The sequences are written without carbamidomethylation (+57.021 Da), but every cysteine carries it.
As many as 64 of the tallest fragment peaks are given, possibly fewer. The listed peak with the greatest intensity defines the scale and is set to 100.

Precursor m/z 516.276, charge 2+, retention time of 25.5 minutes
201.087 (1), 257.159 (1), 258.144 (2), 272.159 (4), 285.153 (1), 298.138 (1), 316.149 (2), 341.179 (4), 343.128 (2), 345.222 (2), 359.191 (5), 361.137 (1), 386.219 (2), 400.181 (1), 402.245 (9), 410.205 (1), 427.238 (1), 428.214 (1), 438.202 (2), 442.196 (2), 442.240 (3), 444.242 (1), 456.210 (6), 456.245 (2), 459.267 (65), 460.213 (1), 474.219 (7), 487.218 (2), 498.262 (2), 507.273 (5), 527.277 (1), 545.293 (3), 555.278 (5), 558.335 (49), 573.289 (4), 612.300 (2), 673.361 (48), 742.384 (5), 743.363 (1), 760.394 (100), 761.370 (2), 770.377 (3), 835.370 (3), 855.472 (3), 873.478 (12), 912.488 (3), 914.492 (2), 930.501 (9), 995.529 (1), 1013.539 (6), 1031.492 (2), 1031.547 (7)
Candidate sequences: {"TGLSDVGGAVR": "99%"}
Modifications: none | Intensity explained: 90% | Bonds covered: 8 of 10 | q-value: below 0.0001
Assigned peaks: y3+ (345.222), y4+ (402.245), y5+ (459.267), y6+ (558.335), y7+ (673.361), y8+ (760.394), y9+ (873.478), y10+ (930.501), b3+ (272.159), b4+ (359.191), b5+ (474.219), b6+ (573.289), y2-NH3+ (257.159), y5-NH3+ (442.240), y8-H2O+ (742.384), y8-NH3+ (743.363), y9-H2O+ (855.472), y10-H2O+ (912.488), b4-H2O+ (341.179), b5-H2O+ (456.210), b6-H2O+ (555.278), b7-H2O+ (612.300), a6+ (545.293), precursor-H2O++ (507.273), precursor+ (1031.547), internal GLS (258.144), internal VGGA (285.153), internal LSD-H2O (298.138), internal LSD (316.149)

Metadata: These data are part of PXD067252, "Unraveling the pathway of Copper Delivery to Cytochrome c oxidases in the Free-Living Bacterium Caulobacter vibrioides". The sample was obtained from Caulobacter vibrioides NA1000. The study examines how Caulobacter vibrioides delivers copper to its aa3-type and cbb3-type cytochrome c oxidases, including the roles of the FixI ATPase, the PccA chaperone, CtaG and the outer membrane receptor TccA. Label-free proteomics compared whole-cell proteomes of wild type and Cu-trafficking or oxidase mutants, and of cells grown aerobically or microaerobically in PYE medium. Conditions of this sample: strain: NA1000; material: whole cells. Proteolysis: trypsin. Spectrometer: timsTOF Pro.